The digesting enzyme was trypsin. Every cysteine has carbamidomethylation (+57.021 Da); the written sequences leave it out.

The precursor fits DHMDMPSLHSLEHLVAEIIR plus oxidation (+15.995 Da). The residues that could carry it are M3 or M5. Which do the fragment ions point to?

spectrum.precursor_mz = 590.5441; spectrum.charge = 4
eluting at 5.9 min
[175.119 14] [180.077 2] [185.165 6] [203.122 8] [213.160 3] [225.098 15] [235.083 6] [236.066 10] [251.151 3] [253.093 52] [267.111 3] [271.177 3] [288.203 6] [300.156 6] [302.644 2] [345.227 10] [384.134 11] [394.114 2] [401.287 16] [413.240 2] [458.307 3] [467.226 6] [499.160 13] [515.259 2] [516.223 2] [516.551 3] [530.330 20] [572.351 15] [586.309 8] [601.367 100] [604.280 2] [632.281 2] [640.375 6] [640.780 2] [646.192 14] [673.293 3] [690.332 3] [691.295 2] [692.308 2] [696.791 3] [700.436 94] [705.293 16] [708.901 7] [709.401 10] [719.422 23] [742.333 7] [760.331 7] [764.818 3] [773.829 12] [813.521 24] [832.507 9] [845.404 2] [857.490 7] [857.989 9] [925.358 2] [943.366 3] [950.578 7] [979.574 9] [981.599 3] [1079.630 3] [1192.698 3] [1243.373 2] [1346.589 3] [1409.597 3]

The modification sits at M5, so the peptide is DHMDM(ox)PSLHSLEHLVAEIIR. The modification must be on M5, not on M3, to fit b3+ at 384.134 and b4+ at 499.160.

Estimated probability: 0.99
Identified fragments: 175.119 is y1+; 185.165 is internal-LV-CO; 213.160 is internal-LV; 225.098 is a2+; 235.083 is b2-H2O+; 251.151 is internal-LH; 253.093 is b2+; 267.111 is internal-EH; 271.177 is y2-NH3+; 288.203 is y2+; 300.156 is internal-VAE; 384.134 is b3+; 401.287 is y3+; 413.240 is internal-LVAE; 467.226 is internal-HSLE; 499.160 is b4+; 516.223 is b13+++; 530.330 is y4+; 601.367 is y5+; 640.375 is y11++; 640.780 is b11++; 646.192 is b5+; 700.436 is y6+; 705.293 is b12++; 708.901 is y12++; 709.401 is y12++ 13C; 764.818 is b13-H2O++; 773.829 is b13++; 813.521 is y7+; 857.490 is y15++; 857.989 is y15++ 13C; 925.358 is b8-H2O+; 943.366 is b8+; 950.578 is y8+; 1079.630 is y9+; 1192.698 is y10+; 1409.597 is b12+